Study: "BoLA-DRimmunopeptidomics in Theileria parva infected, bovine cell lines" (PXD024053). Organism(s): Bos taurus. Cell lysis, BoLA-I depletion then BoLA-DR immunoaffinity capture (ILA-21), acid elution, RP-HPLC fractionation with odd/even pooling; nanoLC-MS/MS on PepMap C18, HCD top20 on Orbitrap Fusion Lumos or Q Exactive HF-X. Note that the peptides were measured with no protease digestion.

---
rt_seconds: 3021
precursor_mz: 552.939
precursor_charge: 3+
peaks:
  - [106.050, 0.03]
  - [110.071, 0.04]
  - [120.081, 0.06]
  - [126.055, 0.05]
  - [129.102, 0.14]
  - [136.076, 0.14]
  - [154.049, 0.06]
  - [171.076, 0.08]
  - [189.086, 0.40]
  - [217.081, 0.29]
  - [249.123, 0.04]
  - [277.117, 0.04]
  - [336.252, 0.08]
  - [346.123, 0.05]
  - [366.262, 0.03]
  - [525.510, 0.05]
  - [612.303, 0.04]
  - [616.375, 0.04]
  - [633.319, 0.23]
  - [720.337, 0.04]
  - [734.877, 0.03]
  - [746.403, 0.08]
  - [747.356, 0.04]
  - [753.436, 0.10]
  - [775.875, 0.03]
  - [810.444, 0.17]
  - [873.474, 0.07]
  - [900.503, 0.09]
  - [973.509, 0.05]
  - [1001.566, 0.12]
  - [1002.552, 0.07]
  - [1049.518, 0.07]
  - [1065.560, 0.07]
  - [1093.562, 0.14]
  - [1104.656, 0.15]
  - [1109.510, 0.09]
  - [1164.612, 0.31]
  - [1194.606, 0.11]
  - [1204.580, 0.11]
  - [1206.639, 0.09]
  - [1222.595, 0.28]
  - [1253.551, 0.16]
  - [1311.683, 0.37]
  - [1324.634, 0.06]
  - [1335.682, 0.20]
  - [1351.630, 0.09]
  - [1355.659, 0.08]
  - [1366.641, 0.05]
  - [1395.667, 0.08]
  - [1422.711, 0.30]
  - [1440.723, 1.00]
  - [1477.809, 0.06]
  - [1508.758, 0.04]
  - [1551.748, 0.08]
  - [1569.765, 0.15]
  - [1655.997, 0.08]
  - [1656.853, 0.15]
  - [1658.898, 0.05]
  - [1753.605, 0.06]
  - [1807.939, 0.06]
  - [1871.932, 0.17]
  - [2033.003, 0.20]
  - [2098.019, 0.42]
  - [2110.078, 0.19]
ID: SEEFYTFHRQLIS [almost certain, 99%]
Explained intensity: 42% | Bond coverage: 8 of 12 | Protein match: UDP-glucose ceramide glucosyltransferase-like 1 (UGGT1, A0AAA9TE87) | Order not fixed by the main ion series: Y5-T6, R9-I12
Ion assignments:
| m/z | ion |
|---|---|
| 106.050 | y1 |
| 110.071 | immonium H |
| 120.081 | immonium F |
| 136.076 | immonium Y |
| 189.086 | a2 |
| 217.081 | b2 |
| 249.123 | internal-TF |
| 277.117 | internal-EF |
| 346.123 | b3 |
| 616.375 | y5 |
| 753.436 | y6 |
| 900.503 | y7 |
| 1164.612 | y9 |
| 1311.683 | y10 |
| 1422.711 | y11-H2O |
| 1440.723 | y11 |
| 1551.748 | b12 |
| 1569.765 | y12 |